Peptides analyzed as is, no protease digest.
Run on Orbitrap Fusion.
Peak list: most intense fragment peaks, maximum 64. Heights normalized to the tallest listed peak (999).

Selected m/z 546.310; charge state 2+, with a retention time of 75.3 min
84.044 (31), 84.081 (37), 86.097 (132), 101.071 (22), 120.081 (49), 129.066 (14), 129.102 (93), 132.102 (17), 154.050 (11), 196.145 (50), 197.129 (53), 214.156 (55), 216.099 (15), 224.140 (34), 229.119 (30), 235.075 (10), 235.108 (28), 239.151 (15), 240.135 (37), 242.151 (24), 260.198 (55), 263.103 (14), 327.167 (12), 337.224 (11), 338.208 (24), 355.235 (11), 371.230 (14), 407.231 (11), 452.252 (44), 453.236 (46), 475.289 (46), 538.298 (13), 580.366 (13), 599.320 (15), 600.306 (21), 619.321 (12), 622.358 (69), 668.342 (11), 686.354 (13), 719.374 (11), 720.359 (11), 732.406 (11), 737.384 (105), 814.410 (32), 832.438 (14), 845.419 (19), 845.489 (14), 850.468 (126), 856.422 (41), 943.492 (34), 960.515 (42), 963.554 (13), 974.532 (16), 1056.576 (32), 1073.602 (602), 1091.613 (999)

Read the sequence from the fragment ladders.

Precursor record: m/z 546.310 | charge 2+ | neutral mass 1090.605 Da.

y series, C-terminal end first, starting from the mass of water plus a proton (19.018):
y1 132.102: +113.084 = L/I
y2 260.198: +128.096 = K
y4 475.289: +215.091 = a gap that could be N + T, or Q + S
y5 622.358: +147.069 = F
y6 737.384: +115.026 = D
y7 850.468: +113.084 = L/I
y8 963.554: +113.086 = L/I
Subtract the last y ion from the whole peptide (MH+): 128.06 = Q

b series, read from the N-terminus, starting from a proton (1.007):
b2 242.151: +241.144 = a gap that could be L/I + Q
b3 355.235: +113.084 = L/I
b? 960.515: +605.280 = a gap, not read here
Gap from the last b ion to MH+ - H2O: 113.09 = L/I

So far the sequence reads QLLDF<215.091>KL, with masses in place of the unread parts. Any L could be I.

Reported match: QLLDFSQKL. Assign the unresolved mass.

SQ weighs 215.091, for the gap of 215.091.
The whole peptide comes to 1090.602 Da, against 1090.605 measured.

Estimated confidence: high
Identified fragments: 1091.61 -> prec | 86.10 -> immonium L/I | 850.47 -> y7 | 737.38 -> y6 | 622.36 -> y5 | 214.16 -> a2 | 260.20 -> y2 | 120.08 -> immonium F | 453.24 -> b4-17 | 475.29 -> y4 | 452.25 -> b4-18 | 960.52 -> b8 | 84.08 -> immonium K-17 | 943.49 -> b8-17 | 224.14 -> b2-18 | 814.41 -> b7-18 | 84.04 -> immonium Q-17 | 242.15 -> b2 | 338.21 -> b3-17 | 101.07 -> a1 | 600.31 -> b5-17 | 132.10 -> y1 | 599.32 -> b5-18 | 371.23 -> y3-17 | 686.35 -> b6-18 | 963.55 -> y8 | 355.24 -> b3 | 719.37 -> y6-18 | 337.22 -> b3-18 | 720.36 -> y6-17